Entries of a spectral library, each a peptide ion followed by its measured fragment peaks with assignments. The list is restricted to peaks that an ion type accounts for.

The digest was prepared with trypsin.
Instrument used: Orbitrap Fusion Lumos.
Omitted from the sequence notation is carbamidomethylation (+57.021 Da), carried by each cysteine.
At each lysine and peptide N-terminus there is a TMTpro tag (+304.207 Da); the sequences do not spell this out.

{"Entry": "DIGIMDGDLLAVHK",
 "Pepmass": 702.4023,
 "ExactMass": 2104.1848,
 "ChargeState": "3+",
 "mz": [588.378, 1121.544, 451.320, 294.693, 590.345, 758.483, 419.122, 687.447, 1234.628, 834.470, 420.241, 949.496, 533.325, 344.227, 110.071, 288.082, 871.567, 305.213, 379.745, 247.074, 1419.751, 1347.714, 1418.754, 436.288, 492.829, 570.368, 1518.824, 1271.725, 237.134, 308.171, 304.095, 1206.634, 1402.762, 1517.816, 227.175, 1006.523, 1156.703, 984.649, 1103.535, 1572.866, 1320.722, 1319.716, 806.479, 1216.612],
 "rel_int": [999, 817, 778, 578, 365, 334, 315, 310, 290, 230, 221, 170, 158, 138, 129, 123, 114, 112, 112, 87, 85, 85, 78, 77, 68, 48, 44, 33, 32, 32, 31, 30, 30, 29, 29, 28, 26, 24, 18, 15, 15, 14, 13, 11],
 "annotation": ["y2", "b8", "y1", "y2^2+", "b3", "y4", "internal MDGD", "y3", "b9", "b5", "b1", "b6", "b2", "y3^2+", "imm H", "internal DGD", "y5", "tag ion", "y4^2+", "internal MD", "b11 isotope", "b10", "b11", "y5^2+", "y6^2+", "y2-H2O", "b12 isotope", "y9", "internal VH", "internal AVH", "internal MDG", "a9", "y10", "b12", "internal LL", "b7", "y8", "y6", "b8-H2O", "y12", "a10 isotope", "a10", "a5", "b9-H2O"]}
Reliability: high